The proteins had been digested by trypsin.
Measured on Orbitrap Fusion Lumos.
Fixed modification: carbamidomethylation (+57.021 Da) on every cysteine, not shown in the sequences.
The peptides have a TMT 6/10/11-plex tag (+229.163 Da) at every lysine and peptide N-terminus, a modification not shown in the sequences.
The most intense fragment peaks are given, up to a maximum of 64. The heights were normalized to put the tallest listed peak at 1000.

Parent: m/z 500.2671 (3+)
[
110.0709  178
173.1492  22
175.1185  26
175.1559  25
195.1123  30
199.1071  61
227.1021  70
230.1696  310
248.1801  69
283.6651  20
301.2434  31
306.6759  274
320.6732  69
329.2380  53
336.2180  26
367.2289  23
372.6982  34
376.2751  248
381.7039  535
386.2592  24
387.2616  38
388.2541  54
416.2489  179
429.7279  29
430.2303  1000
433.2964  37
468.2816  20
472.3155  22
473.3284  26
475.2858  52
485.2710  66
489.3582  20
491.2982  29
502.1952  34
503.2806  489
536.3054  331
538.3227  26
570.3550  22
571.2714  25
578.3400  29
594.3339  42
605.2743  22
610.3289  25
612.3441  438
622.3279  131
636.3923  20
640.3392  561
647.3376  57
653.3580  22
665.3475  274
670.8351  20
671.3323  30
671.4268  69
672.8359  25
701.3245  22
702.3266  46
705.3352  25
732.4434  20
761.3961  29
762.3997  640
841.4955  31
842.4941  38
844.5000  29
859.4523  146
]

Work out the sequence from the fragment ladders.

The precursor at m/z 500.2671, charge 3+, has a neutral mass of 1497.779 Da.

y series, read from the C-terminus, starting from water plus a proton (19.018):
y1 376.2751: +357.2573 = K(+229.16)
y2 536.3054: +160.0303 = C(+57.02)
y3 665.3475: +129.0421 = E
y4 762.3997: +97.0522 = P
y5 859.4523: +97.0526 = P
Difference between MH+ and the last y ion: 639.33 = a gap (residues unknown)

Reading from the N-terminal end, the b series starts at a proton (1.007):
b1 416.2489: +415.2416 = W with the terminal +229.16
b2 503.2806: +87.0317 = S
b3 640.3392: +137.0586 = H

The matched sequence, WSHPPECK, has a theoretical mass of 1497.780 Da.

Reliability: 99%
Assignments: 376.2751 is y_1, 536.3054 is y_2, 665.3475 is y_3, 762.3997 is y_4, 381.7039 is y_4^2, 859.4523 is y_5, 430.2303 is y_5^2, 416.2489 is b_1, 503.2806 is b_2, 640.3392 is b_3, 320.6732 is b_3^2, 647.3376 is y_3-H2O, 372.6982 is y_4-H2O^2, 485.2710 is b_2-H2O, 622.3279 is b_3-H2O, 388.2541 is a_1, 475.2858 is a_2, 612.3441 is a_3, 195.1123 is int. PP, 199.1071 is int. PE-CO, 227.1021 is int. PE, 110.0709 is H immonium, 230.1696 is intact tag